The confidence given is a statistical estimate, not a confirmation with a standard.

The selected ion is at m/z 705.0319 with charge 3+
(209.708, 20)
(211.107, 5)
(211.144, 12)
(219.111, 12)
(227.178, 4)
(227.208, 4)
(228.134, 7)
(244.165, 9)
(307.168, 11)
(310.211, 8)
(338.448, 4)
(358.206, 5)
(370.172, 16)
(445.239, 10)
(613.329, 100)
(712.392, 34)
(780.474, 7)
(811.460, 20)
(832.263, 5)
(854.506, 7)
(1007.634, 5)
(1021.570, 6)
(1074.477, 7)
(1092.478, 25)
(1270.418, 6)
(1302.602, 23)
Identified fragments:
y2	244.165
y3	358.206
y4	445.239
y6	613.329
y6++	307.168
y7	712.392
y8	811.460
b2	219.111
b10	1092.478
b12	1302.602
b10-H2O	1074.477
int(PL)	211.144
int(PLV)	310.211
int(PASN)	370.172
First choice: AFGEDLKDTDPLVVPASNPK
Confidence: 0.90
Close rivals: none in contention
PTMs: none | Chemical formula: C94H149N23O32 | Theoretical neutral mass: 2112.0739 Da | Mass error: -0.0 ppm | Backbone bonds with an ion: 8 of 19

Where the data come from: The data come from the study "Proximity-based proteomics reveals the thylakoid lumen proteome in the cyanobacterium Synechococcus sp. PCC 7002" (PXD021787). Species listed for the study: Synechococcus sp. and Picosynechococcus sp. PCC 7002. Sample details: strain: PCC 7002; material: cells; medium: A+ medium, 37 °C, continuous light; treatment: biotin-phenol 2.5 mM 30 min then H2O2 10 mM 1 min (APEX2 labelling); extract: streptavidin enrichment of biotinylated proteins, on-bead trypsin digest. Digestion was done with trypsin. Acquisition was done on Q Exactive HF-X. Charge deconvolution was applied to those fragments whose charge was readable.